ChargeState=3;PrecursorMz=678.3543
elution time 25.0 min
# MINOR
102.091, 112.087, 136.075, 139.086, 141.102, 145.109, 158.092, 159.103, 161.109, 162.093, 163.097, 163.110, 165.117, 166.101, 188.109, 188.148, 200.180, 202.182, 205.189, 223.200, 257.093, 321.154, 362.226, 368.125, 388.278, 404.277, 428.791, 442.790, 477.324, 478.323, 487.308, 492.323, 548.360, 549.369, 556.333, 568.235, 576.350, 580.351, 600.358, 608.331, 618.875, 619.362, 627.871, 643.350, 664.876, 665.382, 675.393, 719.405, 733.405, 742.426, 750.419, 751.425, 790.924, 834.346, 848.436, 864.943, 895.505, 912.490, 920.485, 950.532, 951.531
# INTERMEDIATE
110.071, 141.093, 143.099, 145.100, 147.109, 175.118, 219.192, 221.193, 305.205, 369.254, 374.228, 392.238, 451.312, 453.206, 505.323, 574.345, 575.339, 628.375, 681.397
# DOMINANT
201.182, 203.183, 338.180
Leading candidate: [iTRAQ8plex]-K[iTRAQ8plex]FVTDEHN[Deamidated]N[Deamidated]YR, probability 0.99
Modifications: an iTRAQ 8-plex tag on the N-terminus, an iTRAQ 8-plex tag on K1, deamidation on N8 and deamidation on N9 | Matched intensity: 31% | Precursor neutral mass: 2032.041 Da | Stretches of unproven order: T4-D5
Peak labels: y2 338.180; b1²⁺ 369.254; y3 453.206; y1 175.118; imm. H 110.071; b2²⁺ 442.790; b5²⁺ 600.358; b9²⁺ 848.436; y4 568.235; imm. Y 136.075; b8²⁺ 790.924; y2-NH3 321.154; b6²⁺ 664.876; b3²⁺ 492.323; b7²⁺ 733.405; imm. R-NH3 112.087; y6 834.346; y1-NH3 158.092

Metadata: The sample is from Trichinella pseudospiralis. Sample conditions: material: excretory-secretory products of muscle larvae; time: muscle larva stage; isolates mixed: USA, Australia, Russia (2 channels each). Protein digestion was performed with trypsin. Spectrometer: Q Exactive.